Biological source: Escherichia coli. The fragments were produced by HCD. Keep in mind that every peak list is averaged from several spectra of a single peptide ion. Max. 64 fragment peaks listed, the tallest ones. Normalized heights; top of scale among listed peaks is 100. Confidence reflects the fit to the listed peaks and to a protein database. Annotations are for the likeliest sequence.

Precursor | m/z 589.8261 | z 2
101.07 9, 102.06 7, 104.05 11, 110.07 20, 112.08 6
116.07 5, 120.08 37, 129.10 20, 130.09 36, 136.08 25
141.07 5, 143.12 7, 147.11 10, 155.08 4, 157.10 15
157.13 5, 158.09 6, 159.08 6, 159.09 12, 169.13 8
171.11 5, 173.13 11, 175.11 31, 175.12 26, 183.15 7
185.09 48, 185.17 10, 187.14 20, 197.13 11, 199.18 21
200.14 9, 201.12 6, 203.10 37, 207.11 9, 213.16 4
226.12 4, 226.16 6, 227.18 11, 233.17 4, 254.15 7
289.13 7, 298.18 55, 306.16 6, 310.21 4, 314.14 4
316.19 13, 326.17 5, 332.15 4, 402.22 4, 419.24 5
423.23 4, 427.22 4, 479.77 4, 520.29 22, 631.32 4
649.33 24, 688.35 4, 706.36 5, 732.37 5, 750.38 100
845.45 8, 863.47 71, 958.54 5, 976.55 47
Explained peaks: 175.12 -> y1 | 306.16 -> y2 | 419.24 -> y3 | 520.29 -> y4 | 649.33 -> y5 | 750.38 -> y6 | 863.47 -> y7 | 976.55 -> y8 | 203.10 -> b2 | 316.19 -> b3 | 158.09 -> y1-NH3 | 289.13 -> y2-NH3 | 402.22 -> y3-NH3 | 631.32 -> y5-H2O | 732.37 -> y6-H2O | 845.45 -> y7-H2O | 423.23 -> y7-H2O^2+ | 958.54 -> y8-H2O | 479.77 -> y8-H2O^2+ | 185.09 -> b2-H2O | 298.18 -> b3-H2O | 175.11 -> a2 | 199.18 -> int. LL-CO | 227.18 -> int. LL | 314.14 -> int. TET-H2O | 332.15 -> int. TET | 102.06 -> imm. E | 104.05 -> imm. M
Ranked matches:
  TTLLTETLMR - high
Modified residues: none; Explained intensity: 62%; Bond coverage: 8 of 9; From protein: Hydrogenase maturation factor HypB (hypB, P0AAN3); Protein's organism: Escherichia coli; Order not fixed by the main ion series: none